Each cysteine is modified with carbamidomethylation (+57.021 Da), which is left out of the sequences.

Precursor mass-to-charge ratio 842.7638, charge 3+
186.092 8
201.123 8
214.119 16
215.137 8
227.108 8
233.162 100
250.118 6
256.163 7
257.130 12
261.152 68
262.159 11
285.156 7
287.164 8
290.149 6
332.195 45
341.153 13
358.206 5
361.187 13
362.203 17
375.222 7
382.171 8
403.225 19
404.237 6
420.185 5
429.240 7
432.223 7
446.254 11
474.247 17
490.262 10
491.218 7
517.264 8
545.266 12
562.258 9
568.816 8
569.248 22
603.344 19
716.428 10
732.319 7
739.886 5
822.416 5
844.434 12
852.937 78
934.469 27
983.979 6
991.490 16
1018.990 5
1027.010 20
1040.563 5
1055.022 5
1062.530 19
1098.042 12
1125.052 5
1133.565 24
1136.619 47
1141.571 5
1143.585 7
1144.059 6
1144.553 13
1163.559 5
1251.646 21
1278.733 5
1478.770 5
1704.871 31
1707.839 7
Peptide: FIAAAANYPENIDPWHILQTGGK
Reliability: 99%
Modifications: none
Calculated monoisotopic mass: 2525.2703 Da
Explained intensity: 65%
Protein's organism: Escherichia coli
Order taken from the database: F1-A3, P9-E10, N11-I12, P14-H16, G21-K23
Peak annotations:
ion	m/z
y3	261.152
y4	362.203
y5	490.262
y6	603.344
y7	716.428
y10	1136.619
y10^2+	568.816
y11	1251.646
y13	1478.770
y13^2+	739.886
y15	1704.871
y15^2+	852.937
y16^2+	934.469
y17^2+	991.490
y18^2+	1027.010
y19^2+	1062.530
y20^2+	1098.042
b3	332.195
b8	822.416
b20^2+	1133.565
b20-17^2+	1125.052
a2	233.162
internal-AAA	214.119
internal-IAA	256.163
internal-AAAA	285.156
internal-AANY	420.185

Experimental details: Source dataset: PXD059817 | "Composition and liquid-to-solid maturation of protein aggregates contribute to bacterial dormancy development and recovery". Organism: Escherichia coli. Sample details: material: cells; extract: insoluble protein aggregates (detergent-washed pellet). Digestion was done with trypsin. Run on Q Exactive HF.